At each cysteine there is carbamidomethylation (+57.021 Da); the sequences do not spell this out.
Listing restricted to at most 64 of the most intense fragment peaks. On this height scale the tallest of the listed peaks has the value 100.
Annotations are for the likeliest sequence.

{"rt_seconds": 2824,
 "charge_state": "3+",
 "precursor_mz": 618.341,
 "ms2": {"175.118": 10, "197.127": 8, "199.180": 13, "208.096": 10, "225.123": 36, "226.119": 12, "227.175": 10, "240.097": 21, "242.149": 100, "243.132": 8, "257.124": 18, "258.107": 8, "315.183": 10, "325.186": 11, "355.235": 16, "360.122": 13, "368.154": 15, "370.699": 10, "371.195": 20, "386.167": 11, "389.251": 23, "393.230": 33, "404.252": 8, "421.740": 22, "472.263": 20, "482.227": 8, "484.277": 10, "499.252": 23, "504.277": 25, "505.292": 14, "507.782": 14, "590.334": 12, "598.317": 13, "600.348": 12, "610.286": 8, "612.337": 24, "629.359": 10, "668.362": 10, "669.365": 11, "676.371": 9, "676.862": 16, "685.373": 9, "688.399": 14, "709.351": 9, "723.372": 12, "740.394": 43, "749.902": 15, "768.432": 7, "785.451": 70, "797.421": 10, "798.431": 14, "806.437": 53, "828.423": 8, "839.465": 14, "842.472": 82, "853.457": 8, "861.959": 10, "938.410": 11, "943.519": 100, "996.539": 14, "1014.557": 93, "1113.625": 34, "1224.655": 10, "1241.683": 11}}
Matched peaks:
389.251  y(3)
504.277  y(4)
688.399  y(6)
785.451  y(7)
393.230  y(7)++
842.472  y(8)
421.740  y(8)++
943.519  y(9)
472.263  y(9)++
1014.557  y(10)
507.782  y(10)++
1113.625  y(11)
1241.683  y(12)
685.373  y(13)++
749.902  y(14)++
806.437  y(15)++
242.149  b(2)
355.235  b(3)
484.277  b(4)
612.337  b(5)
740.394  b(6)
839.465  b(7)
996.539  y(10)-H2O
1224.655  y(12)-NH3
676.371  y(13)-H2O++
676.862  y(13)-NH3++
861.959  y(16)-NH3++
225.123  b(2)-NH3
723.372  b(6)-NH3
226.119  int GPA
240.097  int EQ-H2O
243.132  int LE
257.124  int QQ
258.107  int EQ
368.154  int EQQ-H2O
371.195  int QLE
386.167  int EQQ
499.252  int QLEQ
Top hit: LQLEQQVATGPALDNKK (99%)
Formula: C80H137N23O27; Calculated mass: 1852.0054 Da; Source protein: Plexin-B2 (PLXNB2, O15031); Observed mass: 1852.001 Da

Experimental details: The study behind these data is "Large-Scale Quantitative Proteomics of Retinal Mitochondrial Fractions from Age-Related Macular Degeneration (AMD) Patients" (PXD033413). This one is from Homo sapiens. Sample conditions: material: retinal pigment epithelium, organelle-enriched fraction; clinical group: no AMD (Minnesota Grading System stage 1). Peptides were generated by digestion with trypsin. Acquisition was done on Orbitrap Fusion Lumos.